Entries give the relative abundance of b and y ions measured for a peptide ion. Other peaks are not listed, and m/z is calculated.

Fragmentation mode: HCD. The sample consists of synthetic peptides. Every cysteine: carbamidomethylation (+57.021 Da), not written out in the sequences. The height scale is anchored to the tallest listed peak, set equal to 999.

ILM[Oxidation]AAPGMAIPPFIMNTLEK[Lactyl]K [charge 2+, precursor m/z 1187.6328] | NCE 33
	147.113 174 y1
	227.175 179 b2
	374.211 180 b3
	516.285 104 b5
	695.376 93 y11 2+
	801.400 108 b8
	804.446 76 y6
	935.487 82 y7
	985.521 226 b10
	1389.745 999 y11

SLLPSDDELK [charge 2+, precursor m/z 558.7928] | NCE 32
	147.113 195 y1
	201.123 902 b2
	260.197 67 y2
	314.207 77 b3
	389.239 55 y3
	402.193 359 y7 2+
	411.260 24 b4
	458.735 47 y8 2+
	498.292 2 b5
	504.266 86 y4
	619.293 74 y5
	706.325 156 y6
	803.378 999 y7
	916.462 80 y8

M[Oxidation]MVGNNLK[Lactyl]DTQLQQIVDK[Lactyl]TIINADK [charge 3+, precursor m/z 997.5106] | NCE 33
	147.113 497 y1
	262.140 347 y2
	279.083 526 b2
	333.177 170 y3
	378.152 287 b3
	447.220 957 y4
	488.733 174 b8 2+
	560.304 729 y5
	596.770 208 b10 2+
	673.388 291 y6
	717.342 301 b12 2+
	774.436 715 y7
	776.343 439 b7
	845.400 210 b14 2+
	974.552 386 y8
	1089.579 614 y9
	1188.647 999 y10
	1301.731 556 y11
	1320.592 243 b11
	1422.709 141 b24 2+
	1429.790 296 y12

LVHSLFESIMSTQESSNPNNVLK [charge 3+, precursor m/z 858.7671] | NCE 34
	147.113 274 y1
	213.160 31 b2
	260.197 260 y2
	350.219 229 b3
	359.265 83 y3
	413.727 52 b7 2+
	437.251 159 b4
	443.243 150 y8 2+
	457.243 149 b8 2+
	473.308 122 y4
	513.785 35 b9 2+
	550.335 204 b5
	587.351 59 y5
	684.404 999 y6
	697.403 193 b6
	737.374 169 b13 2+
	798.447 191 y7
	826.446 272 b7
	885.479 249 y8
	913.478 477 b8
	972.511 499 y9
	1026.562 319 b9
	1101.553 384 y10
	1157.602 194 b10
	1229.612 107 y11
	1244.634 83 b11
	1330.660 39 y12
	1417.692 94 y13
	1473.741 249 b13

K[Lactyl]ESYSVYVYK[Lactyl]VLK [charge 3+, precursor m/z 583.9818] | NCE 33
	147.113 251 y1
	260.197 123 y2
	330.166 258 b2
	359.265 218 y3
	361.726 109 y5 2+
	411.260 26 y6 2+
	417.198 227 b3
	492.792 26 y7 2+
	559.381 324 y4
	580.261 98 b4
	667.293 95 b5
	722.445 999 y5
	766.362 106 b6
	821.513 587 y6
	929.425 32 b7
	984.576 317 y7
	1191.557 21 b9

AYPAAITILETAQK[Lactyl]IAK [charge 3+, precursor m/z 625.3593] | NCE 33
	147.113 363 y1
	218.150 414 y2
	235.108 430 b2
	330.208 48 y5 2+
	331.234 217 y3
	332.160 46 b3
	365.727 65 y6 2+
	403.198 46 b4
	416.250 55 y7 2+
	474.235 134 b5
	531.350 354 y4
	587.319 101 b6
	659.409 468 y5
	688.366 86 b7
	730.446 672 y6
	801.451 41 b8
	831.493 999 y7
	960.536 859 y8
	1073.620 529 y9
	1186.704 113 y10
	1287.752 275 y11
	1400.836 75 y12
	1471.873 33 y13

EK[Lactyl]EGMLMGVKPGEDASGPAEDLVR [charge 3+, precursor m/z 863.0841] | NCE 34
	175.119 289 y1
	330.166 212 b2
	387.271 197 y3
	400.219 90 y7 2+
	428.730 37 y8 2+
	459.209 64 b3
	502.298 76 y4
	631.341 55 y5
	647.271 29 b5
	702.378 61 y6
	706.836 173 y14 2+
	770.884 194 y15 2+
	799.431 140 y7
	848.929 87 y17 2+
	856.452 248 y8
	914.449 85 y18 2+
	943.484 196 y9
	970.991 118 y19 2+
	1014.521 197 y10
	1036.511 47 y20 2+
	1065.022 99 y21 2+
	1129.543 222 y22 2+
	1129.548 222 y11
	1315.612 113 y13
	1412.665 999 y14
	1540.760 85 y15
	1696.850 36 y17

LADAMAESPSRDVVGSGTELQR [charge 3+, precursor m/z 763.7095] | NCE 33
	175.119 964 y1
	185.128 128 b2
	300.155 46 b3
	303.178 549 y2
	371.193 113 b4
	416.262 615 y3
	502.233 57 b5
	545.304 999 y4
	646.352 45 y5
	894.448 59 y17 2+

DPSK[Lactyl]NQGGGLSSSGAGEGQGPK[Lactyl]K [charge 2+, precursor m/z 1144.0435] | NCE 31
	147.113 153 y1
	213.087 80 b2
	300.119 116 b3
	347.229 39 y2
	444.282 468 y3
	500.235 529 b4
	501.303 999 y4
	557.262 11 b11 2+
	614.278 459 b5
	629.362 86 y5
	631.305 279 y13 2+
	644.294 9 b13 2+
	686.383 547 y6
	742.337 451 b6
	799.358 113 b7
	801.356 11 b17 2+
	815.426 168 y7
	837.408 49 y18 2+
	856.380 119 b8
	872.447 538 y8
	894.430 51 y19 2+
	913.401 171 b9
	943.484 164 y9
	970.933 41 b21 2+
	994.488 124 y20 2+
	1000.506 338 y10
	1026.485 263 b10
	1038.004 45 y21 2+
	1070.991 44 b22 2+
	1086.530 138 y22 2+
	1087.538 413 y11
	1113.517 203 b11
	1174.570 549 y12
	1200.549 26 b12
	1261.602 719 y13
	1287.581 27 b13
	1344.603 16 b14
	1374.686 124 y14
	1415.640 81 b15
	1431.707 124 y15
	1488.729 197 y16
	1545.750 323 y17
	1601.704 32 b17
	1673.809 47 y18
	1786.784 32 b19
	1787.852 114 y19

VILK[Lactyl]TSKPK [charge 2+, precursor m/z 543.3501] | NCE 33
	147.113 130 y1
	213.160 535 b2
	244.166 372 y2
	314.207 227 b5 2+
	437.274 579 y7 2+
	459.293 190 y4
	560.340 521 y5
	760.456 663 y6
	873.540 999 y7

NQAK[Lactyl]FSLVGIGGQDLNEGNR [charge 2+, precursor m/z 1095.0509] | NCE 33
	175.119 378 y1
	346.183 283 y3
	475.226 73 y4
	589.269 126 y5
	702.353 290 y6
	817.380 88 y7
	1002.460 161 y9
	1059.481 654 y10
	1172.565 105 y11
	1229.587 999 y12
	1328.655 336 y13
	1528.771 195 y15
	1675.840 120 y16

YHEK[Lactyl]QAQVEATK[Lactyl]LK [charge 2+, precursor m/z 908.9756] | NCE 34
	147.113 183 y1
	260.197 104 y2
	301.130 999 b2
	430.172 501 b3
	460.313 143 y3
	561.361 143 y4
	630.288 197 b4
	632.398 138 y5
	758.347 114 b5
	761.440 162 y6
	827.444 350 y13 2+
	829.384 222 b6
	860.509 161 y7
	957.442 175 b7
	988.567 133 y8
	1056.511 111 b8
	1059.604 287 y9
	1185.553 80 b9
	1187.663 130 y10
	1256.591 88 b10
	1357.638 114 b11
	1387.779 222 y11
	1516.822 363 y12

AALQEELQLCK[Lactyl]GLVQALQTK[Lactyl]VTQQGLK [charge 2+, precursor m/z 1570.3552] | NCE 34
	147.113 295 y1
	256.166 234 b3
	317.218 271 y3
	384.224 304 b4
	445.277 347 y4
	573.336 421 y5
	642.309 423 b6
	674.383 999 y6
	755.393 498 b7
	773.452 579 y7
	883.452 239 b8
	912.980 374 b16 2+
	973.568 330 y8
	1074.615 315 y9
	1202.674 239 y10
	1315.758 244 y11
	1514.854 279 y13

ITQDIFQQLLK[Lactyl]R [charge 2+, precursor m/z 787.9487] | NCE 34
	175.119 213 y1
	215.139 107 b2
	343.198 16 b3
	375.235 192 y2
	458.225 272 b4
	488.319 184 y3
	502.798 4 y7 2+
	571.309 24 b5
	601.403 181 y4
	718.377 11 b6
	729.462 266 y5
	846.436 8 b7
	857.520 411 y6
	974.494 13 b8
	1004.589 999 y7
	1087.578 7 b9
	1117.673 292 y8
	1232.700 444 y9
	1360.758 175 y10
	1400.778 5 b11
	1461.806 59 y11